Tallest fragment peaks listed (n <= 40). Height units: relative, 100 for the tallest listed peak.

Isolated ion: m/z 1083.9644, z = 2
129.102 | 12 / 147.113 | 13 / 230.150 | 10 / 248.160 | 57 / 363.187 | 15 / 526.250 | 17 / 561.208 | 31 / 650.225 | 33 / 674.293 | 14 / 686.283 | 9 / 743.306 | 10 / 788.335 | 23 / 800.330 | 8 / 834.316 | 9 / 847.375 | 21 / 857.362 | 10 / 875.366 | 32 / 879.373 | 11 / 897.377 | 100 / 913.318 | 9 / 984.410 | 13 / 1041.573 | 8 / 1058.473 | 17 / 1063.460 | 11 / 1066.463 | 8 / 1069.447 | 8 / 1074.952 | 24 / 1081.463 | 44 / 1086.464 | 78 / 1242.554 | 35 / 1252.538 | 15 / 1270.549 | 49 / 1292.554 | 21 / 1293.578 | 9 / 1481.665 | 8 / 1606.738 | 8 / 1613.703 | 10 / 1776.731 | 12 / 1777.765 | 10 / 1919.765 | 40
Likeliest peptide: C(cam)REDLNSPNPSPGGC(cam)YDTK
Conf.: very high
Modifications: carbamidomethylation on C1 and carbamidomethylation on C15 | Elemental formula: C87H135N27O34S2 | Monoisotopic mass: 2165.9106 Da | Share of listed intensity explained: 90% | From protein: Phospholipase B-like 1 (PLBD1, Q6P4A8) | Location: 475-493 | Neutral mass: 2165.914 Da | Residues whose order the peaks leave open: C1-D4, P8-N9
Fragment assignments: 897.38 is y8 | 1086.46 is b9 | 248.16 is y2 | 1270.55 is b11 | 1081.46 is y10 | 1919.77 is b17 | 1242.55 is a11 | 650.23 is int(PGGC(cam)YD) | 875.37 is b7 | 561.21 is b4 | 1074.95 is p-H2O(2+) | 788.34 is b6 | 1292.55 is y12 | 847.38 is a7 | 1058.47 is a9 | 526.25 is y4 | 1252.54 is b11-H2O | 363.19 is y3 | 674.29 is b5 | 147.11 is y1 | 984.41 is y9 | 129.10 is y1-H2O | 1063.46 is y10-H2O | 879.37 is y8-H2O | 743.31 is y6 | 857.36 is b7-H2O | 230.15 is y2-H2O | 686.28 is y5 | 800.33 is y7 | 1069.45 is b9-NH3

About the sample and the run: Source species: Homo sapiens. Sample conditions: clinical group: histologically normal; time: adult; material: monocytes; extract: basic reversed-phase peptide fractionation; method: basic reversed-phase fractionation, LTQ Orbitrap Elite; fraction: 11. MS2 fragmentation method: HCD.